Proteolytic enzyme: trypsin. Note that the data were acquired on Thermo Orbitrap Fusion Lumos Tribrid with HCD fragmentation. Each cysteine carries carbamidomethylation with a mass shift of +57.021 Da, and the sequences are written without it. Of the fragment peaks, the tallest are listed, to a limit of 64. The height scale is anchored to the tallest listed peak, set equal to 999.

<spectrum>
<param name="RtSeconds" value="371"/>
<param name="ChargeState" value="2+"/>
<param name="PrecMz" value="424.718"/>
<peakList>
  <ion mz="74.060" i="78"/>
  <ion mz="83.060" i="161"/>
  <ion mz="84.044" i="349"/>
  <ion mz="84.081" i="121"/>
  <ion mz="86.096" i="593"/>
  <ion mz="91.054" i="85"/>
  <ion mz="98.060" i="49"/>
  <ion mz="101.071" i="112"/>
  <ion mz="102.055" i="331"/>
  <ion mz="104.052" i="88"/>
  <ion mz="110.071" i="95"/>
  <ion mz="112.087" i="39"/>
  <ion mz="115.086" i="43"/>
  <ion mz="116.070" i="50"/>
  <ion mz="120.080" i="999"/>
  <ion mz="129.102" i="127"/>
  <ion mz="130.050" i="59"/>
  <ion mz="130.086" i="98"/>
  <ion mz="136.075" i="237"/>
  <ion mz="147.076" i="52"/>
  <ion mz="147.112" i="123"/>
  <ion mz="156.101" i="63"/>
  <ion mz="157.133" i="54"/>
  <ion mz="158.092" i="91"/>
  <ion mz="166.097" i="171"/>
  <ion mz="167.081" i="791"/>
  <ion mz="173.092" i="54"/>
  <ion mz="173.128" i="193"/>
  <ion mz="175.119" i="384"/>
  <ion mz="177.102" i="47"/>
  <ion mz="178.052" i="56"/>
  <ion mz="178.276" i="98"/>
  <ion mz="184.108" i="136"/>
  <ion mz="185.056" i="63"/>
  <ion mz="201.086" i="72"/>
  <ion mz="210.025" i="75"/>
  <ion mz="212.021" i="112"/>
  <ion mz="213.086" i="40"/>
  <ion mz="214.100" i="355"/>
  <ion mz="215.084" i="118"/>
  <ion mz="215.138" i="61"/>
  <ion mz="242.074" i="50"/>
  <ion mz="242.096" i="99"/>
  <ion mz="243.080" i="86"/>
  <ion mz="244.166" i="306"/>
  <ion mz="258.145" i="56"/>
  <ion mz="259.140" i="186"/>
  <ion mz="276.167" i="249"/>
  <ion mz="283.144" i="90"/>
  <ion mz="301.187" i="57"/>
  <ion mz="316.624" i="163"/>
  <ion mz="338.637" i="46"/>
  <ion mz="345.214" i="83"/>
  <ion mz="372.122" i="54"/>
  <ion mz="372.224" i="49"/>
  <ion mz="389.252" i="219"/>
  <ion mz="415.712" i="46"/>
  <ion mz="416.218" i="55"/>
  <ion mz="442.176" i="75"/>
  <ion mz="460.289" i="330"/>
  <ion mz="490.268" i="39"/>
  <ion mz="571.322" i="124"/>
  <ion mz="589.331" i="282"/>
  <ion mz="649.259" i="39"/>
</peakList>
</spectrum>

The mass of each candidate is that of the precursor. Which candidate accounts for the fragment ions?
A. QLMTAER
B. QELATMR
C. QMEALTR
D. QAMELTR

Candidate C. b and y ions matched in the spectrum: 1 for A, 1 for B, 5 for C and 3 for D.

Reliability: 0.99
Annotation: 86.096 is Imm-L/I | 175.119 is y1 | 84.044 is Imm-E-H2O | 102.055 is Imm-E | 460.289 is y4 | 589.331 is y5 | 276.167 is y2 | 389.252 is y3 | 259.140 is y2-NH3 | 571.322 is y5-H2O | 101.071 is a1 | 242.096 is b2-H2O | 158.092 is y1-NH3 | 104.052 is Imm-M | 243.080 is b2-NH3 | 74.060 is Imm-T | 442.176 is b4-H2O | 372.122 is b3-NH3 | 372.224 is y3-NH3 | 415.712 is prec-H2O^2 | 112.087 is Imm-R-NH3